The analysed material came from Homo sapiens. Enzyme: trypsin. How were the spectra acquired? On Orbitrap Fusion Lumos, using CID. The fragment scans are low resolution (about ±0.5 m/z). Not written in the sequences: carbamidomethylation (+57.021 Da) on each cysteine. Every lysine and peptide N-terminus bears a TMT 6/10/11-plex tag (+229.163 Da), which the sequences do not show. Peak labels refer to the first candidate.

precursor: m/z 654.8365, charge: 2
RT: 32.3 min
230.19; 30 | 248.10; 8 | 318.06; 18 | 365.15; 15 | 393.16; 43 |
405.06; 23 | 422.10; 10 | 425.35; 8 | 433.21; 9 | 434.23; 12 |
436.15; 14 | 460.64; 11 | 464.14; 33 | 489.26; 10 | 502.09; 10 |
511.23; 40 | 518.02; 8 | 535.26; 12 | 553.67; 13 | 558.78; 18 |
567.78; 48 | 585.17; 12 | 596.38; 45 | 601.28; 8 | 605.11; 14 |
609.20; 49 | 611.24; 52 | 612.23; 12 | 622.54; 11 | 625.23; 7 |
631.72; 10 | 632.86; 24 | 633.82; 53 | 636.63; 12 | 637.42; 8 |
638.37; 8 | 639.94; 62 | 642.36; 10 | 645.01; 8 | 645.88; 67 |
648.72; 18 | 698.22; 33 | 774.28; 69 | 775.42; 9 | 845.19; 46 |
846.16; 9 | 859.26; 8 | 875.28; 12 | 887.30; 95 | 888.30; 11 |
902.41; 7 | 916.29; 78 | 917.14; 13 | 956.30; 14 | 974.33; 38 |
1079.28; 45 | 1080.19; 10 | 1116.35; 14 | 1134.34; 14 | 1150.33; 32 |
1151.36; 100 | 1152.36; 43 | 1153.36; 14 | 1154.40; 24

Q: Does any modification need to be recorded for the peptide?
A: Modifications to report: none.

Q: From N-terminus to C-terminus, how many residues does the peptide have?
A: 8 residues.

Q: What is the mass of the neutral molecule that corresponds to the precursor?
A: 1307.658 Da; that is (m/z − 1.00728) times 2.

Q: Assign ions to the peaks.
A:
y3 +SCR	422.10
y4 +L	535.26
y5 +Y	698.22
y6 +F	845.19
y7 +A	916.29
b1 +Y	393.16
b2 +A	464.14
b3 +F	611.24
b4 +Y	774.28
b5 +L	887.30
b6 +S	974.33
b7 +C	1134.34
y2-17	318.06
y3-17	405.06
y4-17	518.02
b6-18	956.30
b7-18	1116.35
a1	365.15
a2	436.15
parent-18^2+	645.88
b3 iso1	612.23
b4 iso1	775.42
y6 iso1	846.16
b5 iso1	888.30
y7 iso1	917.14

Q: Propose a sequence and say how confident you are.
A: YAFYLSCR
Assignment confidence: 0.99
Other possibilities: none found

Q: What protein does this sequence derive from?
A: NACHT, LRR and PYD domains-containing protein 2 (NLRP2, Q9NX02), residues 241 to 248.

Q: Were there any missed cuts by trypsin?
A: Missed cleavages: none.

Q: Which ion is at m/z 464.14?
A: Ion: b2. m/z: 464.14. Corresponds to the first 2 residues (YA), charge 1+.